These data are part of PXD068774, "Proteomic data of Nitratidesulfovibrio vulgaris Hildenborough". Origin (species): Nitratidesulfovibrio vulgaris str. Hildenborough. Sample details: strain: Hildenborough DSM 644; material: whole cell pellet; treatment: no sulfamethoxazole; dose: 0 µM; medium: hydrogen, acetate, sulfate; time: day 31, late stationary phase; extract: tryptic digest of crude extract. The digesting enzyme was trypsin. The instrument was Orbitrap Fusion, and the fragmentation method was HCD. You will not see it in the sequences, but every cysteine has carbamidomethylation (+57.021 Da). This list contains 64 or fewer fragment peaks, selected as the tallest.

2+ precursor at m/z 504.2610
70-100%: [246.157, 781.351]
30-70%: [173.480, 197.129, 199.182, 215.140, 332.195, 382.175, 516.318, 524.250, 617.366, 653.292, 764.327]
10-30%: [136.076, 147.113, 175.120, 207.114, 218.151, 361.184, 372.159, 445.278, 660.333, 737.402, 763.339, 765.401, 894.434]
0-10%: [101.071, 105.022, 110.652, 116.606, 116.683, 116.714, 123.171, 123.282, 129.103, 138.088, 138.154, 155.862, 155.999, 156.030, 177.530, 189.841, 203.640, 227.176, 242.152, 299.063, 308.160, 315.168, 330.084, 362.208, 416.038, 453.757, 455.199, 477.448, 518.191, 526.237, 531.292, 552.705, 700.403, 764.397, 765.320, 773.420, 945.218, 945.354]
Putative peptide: LLQEYDAR
Confidence: 99%
Modifications: none; Calculated mass: 1006.5084 Da; Share of listed intensity explained: 47%; Bond coverage: 7 of 7; Protein's organism: Nitratidesulfovibrio vulgaris
Peak assignments:
- 175.120: y1
- 246.157: y2
- 361.184: y3
- 524.250: y4
- 653.292: y5
- 781.351: y6
- 894.434: y7
- 227.176: b2
- 763.339: y6-H2O
- 764.327: y6-NH3
- 382.175: y6-H2O++
- 199.182: a2
- 242.152: int(LQ)
- 101.071: imm(Q)
- 136.076: imm(Y)
Probable second peptide in the scan: ELM[Oxidation]TAINAK (2+), giving y1 147.113, y2 218.151, y3 332.195, y4 445.278, y5 516.318, y6 617.366, y7 764.397